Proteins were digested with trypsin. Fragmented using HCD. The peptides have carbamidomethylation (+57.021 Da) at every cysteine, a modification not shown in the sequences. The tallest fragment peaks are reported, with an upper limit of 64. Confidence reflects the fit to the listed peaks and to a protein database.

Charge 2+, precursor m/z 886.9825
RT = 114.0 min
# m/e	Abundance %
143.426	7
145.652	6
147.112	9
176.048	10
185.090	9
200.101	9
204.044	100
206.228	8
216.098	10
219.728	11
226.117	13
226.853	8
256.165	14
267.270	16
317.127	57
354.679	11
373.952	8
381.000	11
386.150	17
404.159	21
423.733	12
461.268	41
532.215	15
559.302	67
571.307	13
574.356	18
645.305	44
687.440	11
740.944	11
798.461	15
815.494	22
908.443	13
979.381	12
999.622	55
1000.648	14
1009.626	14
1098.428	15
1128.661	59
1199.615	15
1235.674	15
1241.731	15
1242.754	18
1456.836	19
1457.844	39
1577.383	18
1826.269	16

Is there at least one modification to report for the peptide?
Yes; carbamylation on the N-terminus.

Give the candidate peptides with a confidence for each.
(carb)-CISQLELAQLIGTGVK [secure]

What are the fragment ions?
147.112 y1
176.048 a1
200.101 int AQ
204.044 b1
216.098 int SQ
317.127 b2
386.150 b3-H2O
404.159 b3
461.268 y5
532.215 b4
574.356 y6
645.305 b5
687.440 y7
798.461 y8-NH3
815.494 y8
999.622 y10
1128.661 y11
1199.615 b10
1241.731 y12
1456.836 y14

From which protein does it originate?
Brefeldin A-inhibited guanine nucleotide-exchange protein 1 (ARFGEF1, Q9Y6D6), residues 1050 to 1065 (other genes whose proteins hold it: 1).

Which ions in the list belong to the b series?
b1, b2, b3, b4, b5 and b10.

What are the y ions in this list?
y1, y5, y6, y7, y8, y10, y11, y12 and y14.